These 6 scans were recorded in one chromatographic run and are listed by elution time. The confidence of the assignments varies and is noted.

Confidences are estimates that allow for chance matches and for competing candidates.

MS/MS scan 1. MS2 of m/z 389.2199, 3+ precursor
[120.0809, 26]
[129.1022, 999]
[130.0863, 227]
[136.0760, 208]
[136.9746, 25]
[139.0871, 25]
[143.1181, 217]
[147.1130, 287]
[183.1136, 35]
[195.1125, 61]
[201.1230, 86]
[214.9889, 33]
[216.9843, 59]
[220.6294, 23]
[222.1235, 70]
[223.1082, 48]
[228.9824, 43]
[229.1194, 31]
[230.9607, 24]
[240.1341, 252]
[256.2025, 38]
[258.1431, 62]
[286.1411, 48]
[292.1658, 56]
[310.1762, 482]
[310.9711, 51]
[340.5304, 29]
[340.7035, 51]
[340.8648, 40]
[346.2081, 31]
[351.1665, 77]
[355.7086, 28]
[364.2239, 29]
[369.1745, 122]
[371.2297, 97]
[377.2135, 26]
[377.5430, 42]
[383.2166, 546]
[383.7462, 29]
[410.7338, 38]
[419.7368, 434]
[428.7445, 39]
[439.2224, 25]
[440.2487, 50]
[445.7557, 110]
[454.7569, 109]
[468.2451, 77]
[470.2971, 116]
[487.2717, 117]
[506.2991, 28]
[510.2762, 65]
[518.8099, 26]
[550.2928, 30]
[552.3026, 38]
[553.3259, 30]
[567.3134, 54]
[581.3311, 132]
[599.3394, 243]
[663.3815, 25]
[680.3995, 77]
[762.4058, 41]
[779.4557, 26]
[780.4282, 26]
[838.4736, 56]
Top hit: KEEKEIVYK
Confidence: toss-up
Observed mass: 1164.638 Da
Assigned peaks: 129.10 y1-H2O; 130.09 y1-NH3; 136.08 immonium Y; 147.11 y1; 240.13 b2-H2O; 258.14 b2; 292.17 y2-H2O; 310.18 y2; 369.17 b3-H2O; 371.23 int. KEI; 383.22 precursor-H2O(3+); 419.74 b7-H2O(2+); 428.74 b7(2+); 445.76 y7-H2O(2+); 454.76 y7(2+); 470.30 int. KEIV; 510.28 b8(2+); 779.46 y6; 838.47 b7-H2O

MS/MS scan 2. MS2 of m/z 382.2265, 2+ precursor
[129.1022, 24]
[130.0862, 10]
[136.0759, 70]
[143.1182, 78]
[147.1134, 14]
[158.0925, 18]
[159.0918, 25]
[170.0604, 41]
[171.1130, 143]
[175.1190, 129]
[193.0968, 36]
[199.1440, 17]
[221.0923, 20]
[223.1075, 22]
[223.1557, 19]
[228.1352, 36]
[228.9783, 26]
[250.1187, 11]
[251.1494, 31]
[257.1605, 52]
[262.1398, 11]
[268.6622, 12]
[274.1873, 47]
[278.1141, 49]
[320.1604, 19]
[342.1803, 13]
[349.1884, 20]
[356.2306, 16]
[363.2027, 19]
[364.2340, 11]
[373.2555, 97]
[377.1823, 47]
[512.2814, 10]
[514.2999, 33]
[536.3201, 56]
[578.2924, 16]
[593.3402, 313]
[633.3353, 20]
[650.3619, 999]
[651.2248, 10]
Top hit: LGGYVVR
Confidence: very likely
Observed mass: 762.438 Da
Assigned peaks: 136.08 immonium Y; 143.12 a2; 158.09 y1-NH3; 171.11 b2; 175.12 y1; 193.10 int. GY-CO; 199.14 int. VV; 221.09 int. GY; 228.14 b3; 257.16 y2-NH3; 268.66 y4(2+); 274.19 y2; 278.11 int. GGY; 320.16 int. GYV; 356.23 y3-NH3; 373.26 y3; 377.18 int. GGYV; 536.32 y4; 593.34 y5; 633.34 y6-NH3; 650.36 y6

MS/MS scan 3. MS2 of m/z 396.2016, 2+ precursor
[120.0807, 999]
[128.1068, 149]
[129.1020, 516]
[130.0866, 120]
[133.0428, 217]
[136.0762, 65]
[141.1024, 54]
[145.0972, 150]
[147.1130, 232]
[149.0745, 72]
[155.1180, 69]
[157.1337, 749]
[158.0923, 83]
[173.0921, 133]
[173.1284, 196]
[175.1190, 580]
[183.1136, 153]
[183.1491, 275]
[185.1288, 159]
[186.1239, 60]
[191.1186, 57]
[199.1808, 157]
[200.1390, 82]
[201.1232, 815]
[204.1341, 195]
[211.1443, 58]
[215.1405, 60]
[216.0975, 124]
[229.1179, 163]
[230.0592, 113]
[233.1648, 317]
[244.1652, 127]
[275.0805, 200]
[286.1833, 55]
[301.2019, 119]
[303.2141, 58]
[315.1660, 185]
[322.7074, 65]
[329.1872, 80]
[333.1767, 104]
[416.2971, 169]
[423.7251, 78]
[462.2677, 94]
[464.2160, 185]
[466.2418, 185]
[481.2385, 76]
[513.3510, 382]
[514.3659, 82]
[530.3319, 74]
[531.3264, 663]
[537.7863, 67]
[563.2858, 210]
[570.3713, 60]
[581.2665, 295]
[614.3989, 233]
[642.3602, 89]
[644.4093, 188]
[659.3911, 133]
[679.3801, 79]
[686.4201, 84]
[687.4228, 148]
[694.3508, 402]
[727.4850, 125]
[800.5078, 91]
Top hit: DLVMEGK
Confidence: very likely
Observed mass: 790.389 Da
Assigned peaks: 129.10 y1-H2O; 130.09 y1-NH3; 147.11 y1; 186.12 y2-H2O; 201.12 a2; 204.13 y2; 229.12 b2; 315.17 y3-H2O; 333.18 y3; 464.22 y4; 563.29 y5

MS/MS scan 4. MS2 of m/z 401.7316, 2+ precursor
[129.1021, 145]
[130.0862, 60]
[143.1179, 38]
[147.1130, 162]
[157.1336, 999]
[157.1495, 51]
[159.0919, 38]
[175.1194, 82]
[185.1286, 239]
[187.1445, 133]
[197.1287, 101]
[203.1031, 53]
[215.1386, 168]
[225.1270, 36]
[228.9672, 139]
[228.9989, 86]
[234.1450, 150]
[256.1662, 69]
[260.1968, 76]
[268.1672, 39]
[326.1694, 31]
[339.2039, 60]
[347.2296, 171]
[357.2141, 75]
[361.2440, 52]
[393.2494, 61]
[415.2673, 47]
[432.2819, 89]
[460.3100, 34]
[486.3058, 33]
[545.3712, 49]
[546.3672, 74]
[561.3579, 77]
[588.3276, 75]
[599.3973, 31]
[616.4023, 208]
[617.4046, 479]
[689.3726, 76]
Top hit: unassigned
Observed mass: 801.449 Da

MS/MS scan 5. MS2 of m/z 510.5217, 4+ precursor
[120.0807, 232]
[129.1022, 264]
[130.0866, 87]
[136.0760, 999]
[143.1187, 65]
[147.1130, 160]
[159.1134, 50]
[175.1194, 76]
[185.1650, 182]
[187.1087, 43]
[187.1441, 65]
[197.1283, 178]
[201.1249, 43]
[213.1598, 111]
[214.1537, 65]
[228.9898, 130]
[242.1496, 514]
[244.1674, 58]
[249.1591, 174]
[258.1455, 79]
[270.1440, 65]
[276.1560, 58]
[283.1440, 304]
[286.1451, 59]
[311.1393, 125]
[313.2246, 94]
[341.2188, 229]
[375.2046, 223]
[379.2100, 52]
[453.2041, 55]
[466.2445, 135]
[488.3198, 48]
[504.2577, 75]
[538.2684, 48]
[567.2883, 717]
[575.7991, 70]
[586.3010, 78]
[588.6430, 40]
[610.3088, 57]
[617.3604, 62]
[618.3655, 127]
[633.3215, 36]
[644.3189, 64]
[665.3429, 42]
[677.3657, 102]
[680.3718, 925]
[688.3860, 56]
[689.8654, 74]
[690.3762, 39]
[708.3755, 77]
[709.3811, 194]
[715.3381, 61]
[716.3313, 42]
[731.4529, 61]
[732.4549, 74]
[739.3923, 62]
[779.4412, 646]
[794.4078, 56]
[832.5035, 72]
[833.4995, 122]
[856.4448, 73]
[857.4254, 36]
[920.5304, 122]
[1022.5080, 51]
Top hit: no confident match
Observed mass: 2038.058 Da

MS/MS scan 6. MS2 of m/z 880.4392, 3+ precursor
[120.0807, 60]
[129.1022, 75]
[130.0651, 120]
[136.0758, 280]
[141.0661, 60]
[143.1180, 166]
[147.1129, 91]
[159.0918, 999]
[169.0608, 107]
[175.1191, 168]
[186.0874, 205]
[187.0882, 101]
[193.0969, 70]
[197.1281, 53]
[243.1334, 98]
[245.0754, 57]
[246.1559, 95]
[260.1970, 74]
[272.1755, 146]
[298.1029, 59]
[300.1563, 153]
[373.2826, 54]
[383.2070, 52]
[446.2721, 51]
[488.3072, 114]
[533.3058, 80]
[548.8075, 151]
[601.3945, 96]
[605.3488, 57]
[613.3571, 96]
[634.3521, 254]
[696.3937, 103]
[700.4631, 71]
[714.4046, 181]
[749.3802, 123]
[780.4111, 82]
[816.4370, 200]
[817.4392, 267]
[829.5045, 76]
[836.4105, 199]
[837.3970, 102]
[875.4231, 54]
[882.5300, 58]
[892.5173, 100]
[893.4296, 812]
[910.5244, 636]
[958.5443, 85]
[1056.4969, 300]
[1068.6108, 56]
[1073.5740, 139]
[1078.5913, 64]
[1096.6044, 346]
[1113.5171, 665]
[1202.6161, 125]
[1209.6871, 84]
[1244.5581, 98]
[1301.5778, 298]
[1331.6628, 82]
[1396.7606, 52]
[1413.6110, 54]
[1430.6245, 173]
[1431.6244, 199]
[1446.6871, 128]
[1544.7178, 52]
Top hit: no reliable match
Observed mass: 2638.296 Da

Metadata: Experimental condition: organism: Metallosphaera javensis and Candidatus Micrarchaeota ARM-1; material: whole cells; treatment: co-culture with symbiont ARM-1. The protein sample was treated with trypsin for digestion. Tandem mass spectra were obtained on Orbitrap Exploris 480 by means of HCD fragmentation.